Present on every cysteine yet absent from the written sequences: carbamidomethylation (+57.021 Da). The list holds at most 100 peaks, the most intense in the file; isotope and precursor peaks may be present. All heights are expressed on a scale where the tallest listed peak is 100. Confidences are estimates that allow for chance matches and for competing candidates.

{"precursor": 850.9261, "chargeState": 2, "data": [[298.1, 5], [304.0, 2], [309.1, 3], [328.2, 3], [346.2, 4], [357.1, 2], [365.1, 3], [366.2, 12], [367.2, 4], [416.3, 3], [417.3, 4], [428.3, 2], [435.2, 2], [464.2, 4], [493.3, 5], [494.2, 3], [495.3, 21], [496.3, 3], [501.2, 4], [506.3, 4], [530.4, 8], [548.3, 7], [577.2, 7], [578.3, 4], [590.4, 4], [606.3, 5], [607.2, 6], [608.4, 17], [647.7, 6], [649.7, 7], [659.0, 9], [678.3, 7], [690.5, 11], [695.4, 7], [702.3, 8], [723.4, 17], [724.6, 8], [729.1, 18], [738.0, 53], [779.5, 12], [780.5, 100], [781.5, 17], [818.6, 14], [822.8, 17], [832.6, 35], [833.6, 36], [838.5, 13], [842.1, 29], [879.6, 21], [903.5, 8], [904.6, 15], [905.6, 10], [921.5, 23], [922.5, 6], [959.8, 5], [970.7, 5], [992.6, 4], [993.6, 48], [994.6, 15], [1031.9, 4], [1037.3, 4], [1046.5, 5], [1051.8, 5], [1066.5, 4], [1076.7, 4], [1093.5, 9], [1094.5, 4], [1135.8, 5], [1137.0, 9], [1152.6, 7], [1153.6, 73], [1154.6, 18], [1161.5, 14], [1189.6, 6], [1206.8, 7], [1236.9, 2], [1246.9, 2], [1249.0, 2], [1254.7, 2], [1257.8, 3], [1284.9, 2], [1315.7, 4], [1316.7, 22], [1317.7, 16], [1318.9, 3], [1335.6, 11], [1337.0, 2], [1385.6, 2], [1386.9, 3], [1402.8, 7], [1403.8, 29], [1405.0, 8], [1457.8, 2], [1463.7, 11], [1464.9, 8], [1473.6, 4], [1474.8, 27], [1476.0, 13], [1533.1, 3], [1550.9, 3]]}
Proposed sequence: LIASYCNVGDIEGASK(+4)
How sure: 99%
Chemical formula: C72H113[2H]4N19O26S; Mass error: -0.7 ppm; Matched intensity: 66%; Backbone bonds with an ion: 13 of 15; Order taken from the database: G13-A14
Interpreted peaks:
m/z 366.2: y4
m/z 495.3: y5
m/z 608.4: y6
m/z 723.4: y7
m/z 780.5: y8
m/z 879.6: y9
m/z 993.6: y10
m/z 1153.6: y11
m/z 1316.7: y12
m/z 659.0: y12++
m/z 1403.8: y13
m/z 1474.8: y14
m/z 738.0: y14++
m/z 548.3: b5
m/z 921.5: b8
m/z 1093.5: b10
m/z 1335.6: b12
m/z 1463.7: b14
m/z 1550.9: b15
m/z 590.4: y6-H2O
m/z 1385.6: y13-H2O
m/z 1457.8: y14-NH3
m/z 729.1: y14-H2O++
m/z 530.4: b5-H2O
m/z 690.5: b6-H2O
m/z 903.5: b8-H2O
m/z 904.6: b8-NH3
m/z 1076.7: b10-NH3
m/z 1189.6: b11-NH3
m/z 842.1: parent-H2O++
m/z 367.2: y4 isotope
m/z 496.3: y5 isotope
m/z 724.6: y7 isotope
m/z 781.5: y8 isotope
m/z 905.6: b8-NH3 isotope
m/z 922.5: b8 isotope
m/z 994.6: y10 isotope
m/z 1094.5: b10 isotope
m/z 1154.6: y11 isotope
m/z 1405.0: y13 isotope
m/z 1476.0: y14 isotope

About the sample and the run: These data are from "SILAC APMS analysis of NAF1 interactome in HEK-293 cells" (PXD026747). The sample was prepared from Homo sapiens. The proteins underwent trypsin digestion. Note that the instrument was LTQ Orbitrap Elite. Low-resolution MS/MS; allow 0.5 m/z on fragment masses.